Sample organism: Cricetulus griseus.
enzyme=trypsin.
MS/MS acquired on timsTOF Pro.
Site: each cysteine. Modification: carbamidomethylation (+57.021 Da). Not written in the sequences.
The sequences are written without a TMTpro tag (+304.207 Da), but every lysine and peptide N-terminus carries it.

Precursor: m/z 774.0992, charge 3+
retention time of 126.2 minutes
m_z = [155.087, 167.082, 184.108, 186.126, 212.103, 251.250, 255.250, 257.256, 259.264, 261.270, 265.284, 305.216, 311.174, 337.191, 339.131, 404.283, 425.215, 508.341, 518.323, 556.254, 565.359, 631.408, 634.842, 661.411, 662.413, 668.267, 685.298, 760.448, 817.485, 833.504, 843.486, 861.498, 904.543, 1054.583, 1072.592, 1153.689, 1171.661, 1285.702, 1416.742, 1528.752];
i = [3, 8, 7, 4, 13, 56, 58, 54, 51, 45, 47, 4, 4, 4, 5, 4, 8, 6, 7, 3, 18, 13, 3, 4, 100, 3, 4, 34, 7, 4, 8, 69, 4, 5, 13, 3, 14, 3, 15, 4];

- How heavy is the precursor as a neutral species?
  In daltons, 2319.276, from (m/z − 1.00728) × 3.

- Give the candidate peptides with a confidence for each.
  VNIETPNVNMEIPGGK 99%

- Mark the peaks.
  508.341 [y2], 565.359 [y3], 662.413 [y4], 904.543 [y6], 404.283 [b1], 518.323 [b2], 631.408 [b3], 760.448 [b4], 861.498 [b5], 1072.592 [b7], 1171.661 [b8], 1285.702 [b9], 1416.742 [b10], 843.486 [b5-H2O], 1054.583 [b7-H2O], 1528.752 [b11-NH3], 833.504 [a5], 184.108 [int PN-CO], 212.103 [int PN], 425.215 [int PNVN], 556.254 [int PNVNM], 685.298 [int PNVNME], 305.216 [cleaved tag]